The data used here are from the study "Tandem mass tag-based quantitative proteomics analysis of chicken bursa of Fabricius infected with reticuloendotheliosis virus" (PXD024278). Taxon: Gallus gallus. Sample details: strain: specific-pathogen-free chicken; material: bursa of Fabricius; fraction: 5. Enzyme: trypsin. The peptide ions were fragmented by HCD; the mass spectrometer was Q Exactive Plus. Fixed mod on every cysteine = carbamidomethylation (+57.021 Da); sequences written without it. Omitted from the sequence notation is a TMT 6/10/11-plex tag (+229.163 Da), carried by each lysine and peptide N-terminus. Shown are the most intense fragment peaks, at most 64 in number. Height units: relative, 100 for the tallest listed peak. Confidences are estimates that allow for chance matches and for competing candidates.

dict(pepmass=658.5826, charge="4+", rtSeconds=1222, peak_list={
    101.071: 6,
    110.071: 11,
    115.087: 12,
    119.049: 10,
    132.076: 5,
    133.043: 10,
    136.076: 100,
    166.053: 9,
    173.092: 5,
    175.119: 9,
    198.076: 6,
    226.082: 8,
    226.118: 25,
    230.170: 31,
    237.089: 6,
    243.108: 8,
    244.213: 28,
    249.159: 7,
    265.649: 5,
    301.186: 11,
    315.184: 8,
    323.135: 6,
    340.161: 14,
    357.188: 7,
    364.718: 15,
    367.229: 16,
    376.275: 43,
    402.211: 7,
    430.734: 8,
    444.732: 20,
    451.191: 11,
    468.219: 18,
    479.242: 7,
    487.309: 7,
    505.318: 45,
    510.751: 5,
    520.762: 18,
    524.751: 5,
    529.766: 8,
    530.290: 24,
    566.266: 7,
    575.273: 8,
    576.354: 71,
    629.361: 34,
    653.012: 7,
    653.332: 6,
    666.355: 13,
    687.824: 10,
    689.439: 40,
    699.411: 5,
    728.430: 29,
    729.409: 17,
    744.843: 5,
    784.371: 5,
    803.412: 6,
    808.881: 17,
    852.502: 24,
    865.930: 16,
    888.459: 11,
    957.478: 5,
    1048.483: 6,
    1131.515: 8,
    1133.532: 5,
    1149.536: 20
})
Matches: {"HYVVCCTPQNQYYLAEK": "99%"}
Modifications: only the fixed ones | Chemical formula: C112[13C]8H181N27[15N]2O33S2 | Calculated mass: 2630.3027 Da | Precursor mass error: -0.5 ppm | Cleavages seen: 15 of 16 | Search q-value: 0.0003 | Observed mass: 2630.301 Da | Order taken from the database: P8-Q9
Marked peaks: y1 +K = 376.275, y2 +E = 505.318, y3 +A = 576.354, y4 +L = 689.439, y5 +Y = 852.502, b1 +H = 367.229, b2 +Y = 530.290, b2^2 = 265.649, b3 +V = 629.361, b3^2 = 315.184, b4 +V = 728.430, b4^2 = 364.718, b5 +C = 888.459, b5^2 = 444.732, b6 +C = 1048.483, b6^2 = 524.751, b7 +T = 1149.536, b7^2 = 575.273, b9^2 +PQ = 687.824, b10^2 +N = 744.843, b11^2 +Q = 808.881, y2-H2O = 487.309, b7-H2O = 1131.515, b7-H2O^2 = 566.266, int. PQ = 226.118, int. QN = 243.108, int. PQN = 340.161, int. PQNQ = 468.219, Q immonium = 101.071, H immonium = 110.071, C(cam) immonium = 133.043, Y immonium = 136.076, whole tag = 230.170